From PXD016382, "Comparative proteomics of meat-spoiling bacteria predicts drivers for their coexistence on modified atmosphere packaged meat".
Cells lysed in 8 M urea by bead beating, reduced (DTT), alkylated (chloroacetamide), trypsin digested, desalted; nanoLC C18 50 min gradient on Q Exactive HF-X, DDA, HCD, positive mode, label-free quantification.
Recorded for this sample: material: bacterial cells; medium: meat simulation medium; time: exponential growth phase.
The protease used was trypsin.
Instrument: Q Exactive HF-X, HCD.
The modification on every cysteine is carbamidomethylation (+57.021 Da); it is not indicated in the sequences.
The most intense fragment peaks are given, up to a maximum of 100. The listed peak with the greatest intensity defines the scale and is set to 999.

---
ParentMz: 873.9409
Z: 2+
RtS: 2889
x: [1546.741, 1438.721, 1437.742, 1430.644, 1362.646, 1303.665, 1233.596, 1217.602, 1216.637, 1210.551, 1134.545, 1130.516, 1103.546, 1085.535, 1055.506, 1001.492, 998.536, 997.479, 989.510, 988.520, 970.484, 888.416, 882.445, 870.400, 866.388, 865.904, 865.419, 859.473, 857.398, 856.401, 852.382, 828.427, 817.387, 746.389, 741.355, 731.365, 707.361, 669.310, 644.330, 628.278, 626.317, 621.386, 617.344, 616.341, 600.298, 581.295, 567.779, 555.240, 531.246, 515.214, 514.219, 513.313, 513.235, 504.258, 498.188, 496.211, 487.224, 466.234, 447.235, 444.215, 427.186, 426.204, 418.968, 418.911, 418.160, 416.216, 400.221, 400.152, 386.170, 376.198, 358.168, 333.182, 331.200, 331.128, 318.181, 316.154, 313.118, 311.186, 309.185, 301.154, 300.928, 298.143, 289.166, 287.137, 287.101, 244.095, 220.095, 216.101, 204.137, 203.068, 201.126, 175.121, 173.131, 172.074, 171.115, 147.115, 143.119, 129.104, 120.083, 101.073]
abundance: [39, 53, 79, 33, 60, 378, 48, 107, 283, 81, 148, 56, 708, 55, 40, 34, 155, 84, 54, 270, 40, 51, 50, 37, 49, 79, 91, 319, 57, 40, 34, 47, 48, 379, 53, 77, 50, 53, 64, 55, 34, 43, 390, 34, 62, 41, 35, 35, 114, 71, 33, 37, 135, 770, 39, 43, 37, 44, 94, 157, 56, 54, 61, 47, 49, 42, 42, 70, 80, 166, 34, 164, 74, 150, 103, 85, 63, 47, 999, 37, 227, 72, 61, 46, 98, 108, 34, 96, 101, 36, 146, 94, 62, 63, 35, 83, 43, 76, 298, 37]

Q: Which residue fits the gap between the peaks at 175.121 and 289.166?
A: The spacing of 114.045 matches asparagine (N), whose residue mass is 114.043.

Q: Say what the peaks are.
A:
175.121 → y1
289.166 → y2
376.198 → y3
447.235 → y4
504.258 → y5
617.344 → y6
746.389 → y7
859.473 → y8
988.520 → y9
1103.546 → y10
1216.637 → y11
1303.665 → y12
1546.741 → y14
817.387 → y15(2+)
201.126 → b2
316.154 → b3
444.215 → b4
531.246 → b5
644.330 → b6
1001.492 → b9
1085.535 → y10-18
707.361 → y13-18(2+)
298.143 → b3-18
426.204 → b4-18
427.186 → b4-17
513.235 → b5-18
514.219 → b5-17
626.317 → b6-18
741.355 → b7-18
870.400 → b8-18
173.131 → a2
416.216 → a4
616.341 → a6
865.419 → parent-17(2+)
143.119 → int. IG-28
171.115 → int. IG
203.068 → int. SD
216.101 → int. QS
244.095 → int. DQ
313.118 → int. SDQ-18
331.128 → int. SDQ
358.168 → int. IDE
418.160 → int. SDQS
101.073 → imm Q

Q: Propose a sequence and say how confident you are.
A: {"LSDQSIDELEIGASNR": 0.99}

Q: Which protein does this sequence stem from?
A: Cysteine--tRNA ligase (cysS, A0AAW9JV84, Carnobacterium maltaromaticum), residues 154 to 169.

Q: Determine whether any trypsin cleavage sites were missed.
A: It has none.